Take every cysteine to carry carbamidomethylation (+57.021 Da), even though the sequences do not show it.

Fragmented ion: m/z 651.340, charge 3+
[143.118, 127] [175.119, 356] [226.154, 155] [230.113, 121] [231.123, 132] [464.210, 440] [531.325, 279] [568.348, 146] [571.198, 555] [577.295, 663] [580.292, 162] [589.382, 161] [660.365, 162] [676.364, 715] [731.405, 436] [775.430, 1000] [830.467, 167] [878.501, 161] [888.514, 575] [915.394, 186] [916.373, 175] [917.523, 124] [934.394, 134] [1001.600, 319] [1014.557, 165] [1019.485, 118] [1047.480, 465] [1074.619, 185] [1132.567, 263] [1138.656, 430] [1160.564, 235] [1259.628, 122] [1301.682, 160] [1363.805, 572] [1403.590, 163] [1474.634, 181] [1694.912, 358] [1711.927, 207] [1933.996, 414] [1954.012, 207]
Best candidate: QESEDPKHLIVVLSSDR [high]
Modifications: none | Chemical formula: C83H138N24O30 | Bonds covered: 10 of 16 | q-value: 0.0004 | Protein match: ATP synthase subunit gamma (NEMVEDRAFT_v1g239595, A7RNI6) | Order not shown by the fragments: Q1-E2, S3-D5, P6-K7, S14-D16
Fragment assignments:
775.43 y(7)+
676.36 y(6)+
577.30 y(5)+
888.51 y(8)+
1363.81 y(12)+
571.20 b(5)-H2O+
1047.48 b(9)-NH3+
464.21 y(4)+
731.41 y(13)-NH3++
1138.66 y(10)+
1694.91 y(15)+
175.12 y(1)+
1001.60 y(9)+
1160.56 b(10)-NH3+
580.29 b(10)-H2O++
589.38 PKHLI internal
226.15 PK internal
934.39 b(8)-NH3+
1259.63 b(11)-NH3+
230.11 a(2)+

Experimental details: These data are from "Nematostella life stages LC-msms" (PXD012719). Sampled organism(s): Nematostella vectensis. Protein cleavage by trypsin. Measurements were performed with Q Exactive as the instrument. Processing: isotope clusters collapsed and converted to charge 1; other peaks left as measured.